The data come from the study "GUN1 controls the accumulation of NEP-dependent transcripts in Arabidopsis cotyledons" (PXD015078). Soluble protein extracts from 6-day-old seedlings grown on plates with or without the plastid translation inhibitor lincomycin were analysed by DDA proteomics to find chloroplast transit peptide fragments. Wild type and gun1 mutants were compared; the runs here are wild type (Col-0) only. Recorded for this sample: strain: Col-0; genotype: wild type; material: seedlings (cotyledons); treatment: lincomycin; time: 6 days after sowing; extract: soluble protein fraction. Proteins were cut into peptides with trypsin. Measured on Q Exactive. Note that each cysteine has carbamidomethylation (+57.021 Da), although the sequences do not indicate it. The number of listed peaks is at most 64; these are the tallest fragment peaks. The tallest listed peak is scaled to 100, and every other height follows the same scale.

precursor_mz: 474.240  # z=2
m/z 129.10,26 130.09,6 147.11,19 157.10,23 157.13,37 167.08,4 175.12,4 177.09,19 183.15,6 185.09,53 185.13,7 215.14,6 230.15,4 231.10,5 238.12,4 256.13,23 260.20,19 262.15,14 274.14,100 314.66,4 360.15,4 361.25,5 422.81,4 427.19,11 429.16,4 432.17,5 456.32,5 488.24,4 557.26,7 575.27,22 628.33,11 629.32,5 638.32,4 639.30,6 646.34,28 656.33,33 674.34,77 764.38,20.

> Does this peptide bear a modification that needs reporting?
Nope.

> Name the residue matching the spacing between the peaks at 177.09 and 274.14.
Taking the difference yields 97.05, in agreement with proline (P), residue mass 97.05.

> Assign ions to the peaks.
177.09 [y2], 274.14 [y3], 230.15 [b2], 488.24 [b4], 575.27 [b5], 674.34 [b6], 256.13 [y3-H2O], 557.26 [b5-H2O], 656.33 [b6-H2O], 646.34 [a6], 157.10 [internal-PS-CO], 167.08 [internal-PS-H2O], 185.09 [internal-PS], 231.10 [internal-TE]

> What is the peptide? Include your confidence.
KTEESVPSA
Confidence: very strong

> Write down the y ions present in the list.
y2 and y3.

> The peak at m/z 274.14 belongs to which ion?
The peak at m/z 274.14 comes from y3, that is, the last 3 residues (PSA), charge 1+.

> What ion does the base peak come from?
m/z 274.14 is labelled y3, which refers to the last 3 residues (PSA), charge 1+.